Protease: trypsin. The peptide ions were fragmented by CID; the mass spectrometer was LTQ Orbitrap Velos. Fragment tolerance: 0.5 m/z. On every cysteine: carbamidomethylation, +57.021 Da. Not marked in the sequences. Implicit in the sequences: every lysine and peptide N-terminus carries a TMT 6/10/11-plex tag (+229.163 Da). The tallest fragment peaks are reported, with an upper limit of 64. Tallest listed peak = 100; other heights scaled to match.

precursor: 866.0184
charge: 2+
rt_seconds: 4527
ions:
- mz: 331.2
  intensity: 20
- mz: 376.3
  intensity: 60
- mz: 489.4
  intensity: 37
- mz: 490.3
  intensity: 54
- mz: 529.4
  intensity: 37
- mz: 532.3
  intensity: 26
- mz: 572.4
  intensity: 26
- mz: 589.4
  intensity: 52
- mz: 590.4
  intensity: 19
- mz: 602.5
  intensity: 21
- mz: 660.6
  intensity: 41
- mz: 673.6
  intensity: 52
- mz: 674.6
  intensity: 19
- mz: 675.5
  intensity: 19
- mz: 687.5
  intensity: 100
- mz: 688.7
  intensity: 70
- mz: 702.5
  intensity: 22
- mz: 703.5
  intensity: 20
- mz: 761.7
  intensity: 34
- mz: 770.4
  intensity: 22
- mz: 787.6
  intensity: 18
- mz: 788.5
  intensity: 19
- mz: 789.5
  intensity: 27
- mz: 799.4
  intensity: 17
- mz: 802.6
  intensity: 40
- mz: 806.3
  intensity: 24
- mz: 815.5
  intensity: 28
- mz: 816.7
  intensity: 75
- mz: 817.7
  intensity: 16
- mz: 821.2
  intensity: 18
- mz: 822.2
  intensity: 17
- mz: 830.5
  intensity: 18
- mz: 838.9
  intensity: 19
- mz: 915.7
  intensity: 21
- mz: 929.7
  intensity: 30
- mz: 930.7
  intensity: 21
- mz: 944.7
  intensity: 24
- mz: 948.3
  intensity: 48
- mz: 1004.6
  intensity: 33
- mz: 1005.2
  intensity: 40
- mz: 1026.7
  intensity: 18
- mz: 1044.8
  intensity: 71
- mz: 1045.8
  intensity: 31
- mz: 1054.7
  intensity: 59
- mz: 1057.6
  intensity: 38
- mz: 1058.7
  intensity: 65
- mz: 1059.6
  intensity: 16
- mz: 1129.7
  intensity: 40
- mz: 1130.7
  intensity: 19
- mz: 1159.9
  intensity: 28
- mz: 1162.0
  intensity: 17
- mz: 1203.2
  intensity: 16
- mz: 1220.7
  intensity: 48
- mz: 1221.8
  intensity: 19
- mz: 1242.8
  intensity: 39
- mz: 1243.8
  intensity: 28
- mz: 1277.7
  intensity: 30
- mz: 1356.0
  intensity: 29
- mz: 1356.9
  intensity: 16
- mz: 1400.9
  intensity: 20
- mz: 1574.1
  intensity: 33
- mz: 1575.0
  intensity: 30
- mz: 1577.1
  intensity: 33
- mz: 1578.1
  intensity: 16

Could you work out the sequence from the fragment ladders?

Precursor neutral mass is 1730.022 Da (m/z 866.0184, charge state 2+).

Take water plus a proton (19.018) as the start and read the y series from the C-terminus:
y1 376.3: +357.3 = K(+229.16)
y2 489.4: +113.1 = L/I
y3 602.5: +113.1 = L/I
y4 673.6: +71.1 = A
y5 802.6: +129.0 = E
y6 915.7: +113.1 = L/I
y7 1044.8: +129.1 = E
y8 1159.9: +115.1 = D
y10 1400.9: +241.0 = possibly L/I + Q (order not shown)
Gap between the last y ion and the whole peptide (MH+): 330.1 = T with the terminal +229.16

b ladder as read from the N-terminus, with a proton (1.007) as the base:
b 572.4: +571.4 = possibly R + W, after taking off the terminal +229.16 (order not shown)
b 687.5: +115.1 = D
b 816.7: +129.2 = E
b 929.7: +113.0 = L/I
b 1058.7: +129.0 = E
b 1129.7: +71.0 = A
b 1242.8: +113.1 = L/I
b 1356.0: +113.2 = L/I
How far from the last b ion to MH+ minus water? 357.0 = K(+229.16)

Result: T[gap 241.0]DELEALLK, incomplete where a mass is shown. Any L could be I.

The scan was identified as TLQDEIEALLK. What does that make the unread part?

LQ weighs 241.143, for the gap of 241.0.
Total: 1730.023 Da calculated, 1730.022 Da from the precursor.

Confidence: 99%
Ion assignments: {"376.3": "y_1", "489.4": "y_2", "602.5": "y_3", "673.6": "y_4", "802.6": "y_5", "915.7": "y_6", "1044.8": "y_7", "1159.9": "y_8", "1400.9": "y_10", "572.4": "b_3", "687.5": "b_4", "816.7": "b_5", "929.7": "b_6", "1058.7": "b_7", "1129.7": "b_8", "1242.8": "b_9", "1356.0": "b_10", "1026.7": "y_7-H2O", "674.6": "y_4 isotope", "817.7": "b_5 isotope", "930.7": "b_6 isotope", "1045.8": "y_7 isotope", "1059.6": "b_7 isotope", "1130.7": "b_8 isotope", "1243.8": "b_9 isotope", "1356.9": "b_10 isotope"}